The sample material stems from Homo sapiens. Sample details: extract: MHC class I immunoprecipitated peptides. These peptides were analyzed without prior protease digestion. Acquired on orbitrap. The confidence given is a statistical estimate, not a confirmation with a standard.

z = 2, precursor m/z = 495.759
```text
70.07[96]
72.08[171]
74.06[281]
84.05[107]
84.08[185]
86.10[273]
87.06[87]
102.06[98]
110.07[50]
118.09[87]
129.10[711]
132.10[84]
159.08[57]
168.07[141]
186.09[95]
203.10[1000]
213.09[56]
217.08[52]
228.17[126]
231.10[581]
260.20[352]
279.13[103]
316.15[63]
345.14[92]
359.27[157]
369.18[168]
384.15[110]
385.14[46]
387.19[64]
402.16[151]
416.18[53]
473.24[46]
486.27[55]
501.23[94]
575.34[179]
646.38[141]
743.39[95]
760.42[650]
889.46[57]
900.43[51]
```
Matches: {"TENASEVKI": "99%"}
Mods: none
Chemical formula: C41H71N11O17
Explained intensity: 75%
Cleavages seen: 7 of 8
Neutral mass: 989.503 Da
Stretches of unproven order: S5-E6
Matched peaks:
72.08  imm(V)
74.06  a1
84.05  imm(E-H2O)
84.08  imm(K-NH3)
86.10  imm(L/I)
87.06  imm(N)
102.06  imm(E)
132.10  y1
159.08  AS internal
186.09  NA internal
203.10  a2
213.09  b2-H2O
217.08  SE internal
228.17  VK internal
231.10  b2
260.20  y2
316.15  SEV internal
345.14  b3
359.27  y3
387.19  ASEV internal
402.16  ENAS internal
416.18  b4
575.34  y5
646.38  y6
743.39  y7-NH3
760.42  y7
889.46  y8